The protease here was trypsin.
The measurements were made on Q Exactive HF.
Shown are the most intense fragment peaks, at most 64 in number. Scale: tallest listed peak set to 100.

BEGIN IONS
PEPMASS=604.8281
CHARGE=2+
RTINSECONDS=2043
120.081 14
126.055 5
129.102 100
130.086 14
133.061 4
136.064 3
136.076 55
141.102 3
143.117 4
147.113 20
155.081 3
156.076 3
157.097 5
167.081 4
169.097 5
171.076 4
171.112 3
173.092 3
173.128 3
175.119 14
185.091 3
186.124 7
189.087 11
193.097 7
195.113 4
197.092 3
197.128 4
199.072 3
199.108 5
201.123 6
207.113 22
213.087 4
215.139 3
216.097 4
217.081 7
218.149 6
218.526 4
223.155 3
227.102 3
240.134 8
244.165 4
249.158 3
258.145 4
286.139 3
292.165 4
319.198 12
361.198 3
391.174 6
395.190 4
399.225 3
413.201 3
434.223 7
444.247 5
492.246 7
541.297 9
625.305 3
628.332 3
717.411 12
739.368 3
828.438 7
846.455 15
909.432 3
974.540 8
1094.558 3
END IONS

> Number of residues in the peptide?
Its length is 11 residues.

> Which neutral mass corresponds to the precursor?
Neutral mass = 2 × (m/z − 1.00728) = 1207.642 Da.

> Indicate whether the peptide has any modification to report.
No, there is none to report.

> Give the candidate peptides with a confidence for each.
AYKEIGLDTAK (prob. 0.99)

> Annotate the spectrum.
147.113 y1 | 218.149 y2 | 319.198 y3 | 434.223 y4 | 717.411 y7 | 846.455 y8 | 974.540 y9 | 492.246 b4 | 129.102 y1-H2O | 130.086 y1-NH3 | 201.123 y2-NH3 | 828.438 y8-H2O | 207.113 a2 | 286.139 internal GLD | 399.225 internal IGLD | 136.076 imm. Y

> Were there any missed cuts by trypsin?
1 skipped, after K3.

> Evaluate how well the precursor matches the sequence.
Calc. m/z 604.8297, error -2.7 ppm.

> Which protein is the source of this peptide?
chitinase (IFM46972_03239, A0A8H3NKA1, Aspergillus udagawae), residues 226 to 236; number of other genes with the same peptide: 3.

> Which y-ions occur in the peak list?
y1, y2, y3, y4, y7, y8 and y9.